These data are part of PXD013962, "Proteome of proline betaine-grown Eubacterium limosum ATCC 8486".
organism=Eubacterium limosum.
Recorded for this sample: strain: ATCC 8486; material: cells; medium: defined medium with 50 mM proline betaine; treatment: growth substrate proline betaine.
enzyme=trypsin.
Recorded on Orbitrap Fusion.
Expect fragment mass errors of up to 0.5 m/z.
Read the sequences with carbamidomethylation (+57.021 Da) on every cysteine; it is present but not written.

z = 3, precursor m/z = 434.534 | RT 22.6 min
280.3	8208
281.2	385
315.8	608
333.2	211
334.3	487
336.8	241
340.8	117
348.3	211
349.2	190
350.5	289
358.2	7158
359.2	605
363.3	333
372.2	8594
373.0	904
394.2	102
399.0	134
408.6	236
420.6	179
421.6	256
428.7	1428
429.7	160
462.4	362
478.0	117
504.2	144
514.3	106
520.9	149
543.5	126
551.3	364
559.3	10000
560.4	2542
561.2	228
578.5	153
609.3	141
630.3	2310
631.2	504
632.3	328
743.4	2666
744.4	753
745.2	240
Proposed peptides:
- MHDMDIPESVK [0.99]
Intensity explained: 74%; Cleavages seen: 4 of 10; Precursor neutral mass: 1300.580 Da
Ion assignments: 559.3 (y5), 372.2 (b6^2+), 280.3 (y5^2+), 743.4 (b6), 560.4 (y5 iso1), 630.3 (b5), 428.7 (prec-H2O^3+), 744.4 (b6 iso1), 315.8 (b5^2+), 631.2 (b5 iso1), 462.4 (y4), 336.8 (y6^2+), 333.2 (y3)